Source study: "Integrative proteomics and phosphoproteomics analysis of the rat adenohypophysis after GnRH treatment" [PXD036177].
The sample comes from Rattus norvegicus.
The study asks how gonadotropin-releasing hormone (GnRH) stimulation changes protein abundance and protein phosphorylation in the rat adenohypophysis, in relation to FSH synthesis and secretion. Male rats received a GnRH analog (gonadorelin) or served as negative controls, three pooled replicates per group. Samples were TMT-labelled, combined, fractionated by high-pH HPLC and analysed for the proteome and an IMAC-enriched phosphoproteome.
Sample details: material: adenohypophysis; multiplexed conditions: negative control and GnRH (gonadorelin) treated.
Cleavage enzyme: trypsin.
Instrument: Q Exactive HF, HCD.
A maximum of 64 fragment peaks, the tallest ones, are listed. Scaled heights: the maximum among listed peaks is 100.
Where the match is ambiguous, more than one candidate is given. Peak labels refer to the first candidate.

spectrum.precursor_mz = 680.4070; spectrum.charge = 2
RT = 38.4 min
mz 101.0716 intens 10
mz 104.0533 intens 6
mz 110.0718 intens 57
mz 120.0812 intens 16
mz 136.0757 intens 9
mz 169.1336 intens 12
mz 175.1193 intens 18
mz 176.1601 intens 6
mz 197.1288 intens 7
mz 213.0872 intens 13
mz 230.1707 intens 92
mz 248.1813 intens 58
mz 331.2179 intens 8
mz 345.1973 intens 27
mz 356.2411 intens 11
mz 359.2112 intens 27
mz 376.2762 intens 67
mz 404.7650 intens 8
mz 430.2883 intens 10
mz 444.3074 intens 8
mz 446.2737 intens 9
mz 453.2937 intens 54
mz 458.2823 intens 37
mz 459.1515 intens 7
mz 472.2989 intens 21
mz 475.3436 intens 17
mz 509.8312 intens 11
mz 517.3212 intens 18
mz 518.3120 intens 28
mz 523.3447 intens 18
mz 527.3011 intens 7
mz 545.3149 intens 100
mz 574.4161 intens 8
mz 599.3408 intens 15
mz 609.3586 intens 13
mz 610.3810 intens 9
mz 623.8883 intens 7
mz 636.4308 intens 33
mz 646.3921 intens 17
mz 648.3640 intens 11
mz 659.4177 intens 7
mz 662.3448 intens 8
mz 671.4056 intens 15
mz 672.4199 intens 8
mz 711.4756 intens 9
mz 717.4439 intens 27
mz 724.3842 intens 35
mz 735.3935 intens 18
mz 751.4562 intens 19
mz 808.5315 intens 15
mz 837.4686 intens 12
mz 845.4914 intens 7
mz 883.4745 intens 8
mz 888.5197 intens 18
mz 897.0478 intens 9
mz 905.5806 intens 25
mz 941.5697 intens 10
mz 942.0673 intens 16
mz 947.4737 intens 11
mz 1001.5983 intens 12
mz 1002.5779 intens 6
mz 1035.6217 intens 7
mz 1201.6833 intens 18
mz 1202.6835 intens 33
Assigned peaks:
m/z 110.0718: imm(H)
m/z 120.0812: imm(F)
m/z 230.1707: whole tag
m/z 331.2179: a1
m/z 359.2112: b1
m/z 376.2762: y1
m/z 444.3074: a2
m/z 472.2989: b2
m/z 523.3447: y2
m/z 609.3586: b3
m/z 636.4308: y3
m/z 671.4056: precursor-H2O^2
m/z 724.3842: b4
m/z 751.4562: y4
m/z 837.4686: b5
m/z 888.5197: y5
m/z 1001.5983: y6
Match: [+229.1629]-ELHDLFK[+229.1629], very strong
Modifications: a TMT 6/10/11-plex tag on the N-terminus and a TMT 6/10/11-plex tag on K7
Calculated mass: 1358.7964 Da
Mass error: +2.3 ppm
Taxon: Rattus norvegicus
Observed mass: 1358.799 Da
Order not fixed by the main ion series: none